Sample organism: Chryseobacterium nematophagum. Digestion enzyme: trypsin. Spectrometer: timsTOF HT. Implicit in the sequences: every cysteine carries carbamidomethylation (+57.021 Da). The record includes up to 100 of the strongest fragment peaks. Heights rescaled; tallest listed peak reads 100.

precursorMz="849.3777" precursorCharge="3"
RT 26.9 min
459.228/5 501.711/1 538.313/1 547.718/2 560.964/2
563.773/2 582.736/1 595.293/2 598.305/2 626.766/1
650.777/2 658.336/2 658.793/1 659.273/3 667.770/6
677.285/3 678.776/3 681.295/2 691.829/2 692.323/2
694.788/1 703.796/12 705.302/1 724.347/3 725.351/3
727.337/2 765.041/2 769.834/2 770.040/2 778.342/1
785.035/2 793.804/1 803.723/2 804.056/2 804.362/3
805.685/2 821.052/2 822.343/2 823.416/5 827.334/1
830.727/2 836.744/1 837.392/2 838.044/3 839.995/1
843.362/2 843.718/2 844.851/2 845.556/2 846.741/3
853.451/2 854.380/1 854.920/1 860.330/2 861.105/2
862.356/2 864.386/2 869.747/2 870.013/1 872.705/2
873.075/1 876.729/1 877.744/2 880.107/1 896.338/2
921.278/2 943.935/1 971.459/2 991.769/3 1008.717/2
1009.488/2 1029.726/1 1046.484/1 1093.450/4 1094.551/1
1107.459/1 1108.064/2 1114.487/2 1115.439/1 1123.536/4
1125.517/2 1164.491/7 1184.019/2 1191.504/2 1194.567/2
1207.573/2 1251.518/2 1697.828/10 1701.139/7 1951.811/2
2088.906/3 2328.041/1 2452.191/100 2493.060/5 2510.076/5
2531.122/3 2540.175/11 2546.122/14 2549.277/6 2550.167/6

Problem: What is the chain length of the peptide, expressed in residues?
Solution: 23 residues in total.

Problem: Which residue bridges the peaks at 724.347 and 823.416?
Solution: A gap of 99.069 fits valine (V), residue mass 99.068.

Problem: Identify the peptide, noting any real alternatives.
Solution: RNSTPTM[+15.9949]CEASTANGEVEDYAVK
Confidence: 0.99

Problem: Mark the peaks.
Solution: 459.228 (b4); 582.736 (b10++); 667.770 (b12-H2O++); 691.829 (y13++); 703.796 (b13-NH3++); 724.347 (y6); 727.337 (y14++); 804.362 (b7); 823.416 (y7); 843.362 (precursor-H2O+++); 862.356 (b16++); 1009.488 (y9); 1093.450 (b9); 1115.439 (b20++); 1123.536 (y10); 1164.491 (b10); 1191.504 (b22-H2O++); 1194.567 (y11); 1251.518 (b11); 1951.811 (b18); 2546.122 (precursor)